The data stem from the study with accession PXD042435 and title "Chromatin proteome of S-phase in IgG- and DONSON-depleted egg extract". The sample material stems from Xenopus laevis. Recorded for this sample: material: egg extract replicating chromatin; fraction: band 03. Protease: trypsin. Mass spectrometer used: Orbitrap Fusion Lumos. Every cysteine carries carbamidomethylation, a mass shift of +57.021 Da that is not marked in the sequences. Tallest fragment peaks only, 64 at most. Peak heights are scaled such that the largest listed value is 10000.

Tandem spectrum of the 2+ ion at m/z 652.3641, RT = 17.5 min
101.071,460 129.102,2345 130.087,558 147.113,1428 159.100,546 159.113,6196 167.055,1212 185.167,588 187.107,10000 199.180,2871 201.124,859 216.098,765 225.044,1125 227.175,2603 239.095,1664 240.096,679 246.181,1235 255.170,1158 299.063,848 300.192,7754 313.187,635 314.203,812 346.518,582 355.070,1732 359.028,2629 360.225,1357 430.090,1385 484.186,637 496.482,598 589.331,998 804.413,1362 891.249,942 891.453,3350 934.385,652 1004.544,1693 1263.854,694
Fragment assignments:
  147.113 y1 +K
  246.181 y2 +V
  360.225 y3 +N
  589.331 y6 +SAA
  804.413 y8 +SQ
  891.453 y9 +S
  1004.544 y10 +L
  187.107 b2 +SV
  300.192 b3 +I
  129.102 y1-H2O
  130.087 y1-NH3
  159.113 a2
  199.180 IL-CO internal
  201.124 LS internal
  216.098 SQ internal
  227.175 IL internal
  101.071 imm Q
Peptide candidates:
- SVILSSQSAANVK (confidence 99%)
Calculated mass: 1302.7143 Da | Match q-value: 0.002 | Observed mass: 1302.714 Da